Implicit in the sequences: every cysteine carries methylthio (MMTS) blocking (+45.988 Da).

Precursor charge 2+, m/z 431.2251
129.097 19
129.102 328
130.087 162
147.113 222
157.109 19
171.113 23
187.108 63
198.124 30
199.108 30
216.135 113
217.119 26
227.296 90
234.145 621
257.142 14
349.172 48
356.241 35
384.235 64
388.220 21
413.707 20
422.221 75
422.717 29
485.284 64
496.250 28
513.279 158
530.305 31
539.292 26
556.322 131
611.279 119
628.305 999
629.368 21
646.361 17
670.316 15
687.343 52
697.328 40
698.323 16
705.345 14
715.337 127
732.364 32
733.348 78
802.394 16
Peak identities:
147.113  y1+
234.145  y2+
349.172  y3+
705.345  y7+
384.235  b4+
513.279  b5+
257.142  b5++
628.305  b6+
715.337  b7+
129.102  y1-H2O+
130.087  y1-NH3+
216.135  y2-H2O+
217.119  y2-NH3+
496.250  b5-NH3+
611.279  b6-NH3+
697.328  b7-H2O+
356.241  a4+
485.284  a5+
687.343  a7+
422.221  prec-H2O++
171.113  internal GI
Interpretation: RGGIEDSK
Posterior probability: 0.99
Alternative assignments: none
Modified residues: none
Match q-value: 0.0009

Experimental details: The sample is from Arabidopsis thaliana. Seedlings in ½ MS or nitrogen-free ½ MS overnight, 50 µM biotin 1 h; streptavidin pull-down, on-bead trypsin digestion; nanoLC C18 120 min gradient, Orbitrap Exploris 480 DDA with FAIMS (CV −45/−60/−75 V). Recorded for this sample: strain: Col-0; material: seedlings, 7-day-old; extract: streptavidin pull-down of biotinylated proteins, on-bead trypsin digest. Protein cleavage by trypsin. The peptide ions were fragmented by HCD; the mass spectrometer was Orbitrap Exploris 480.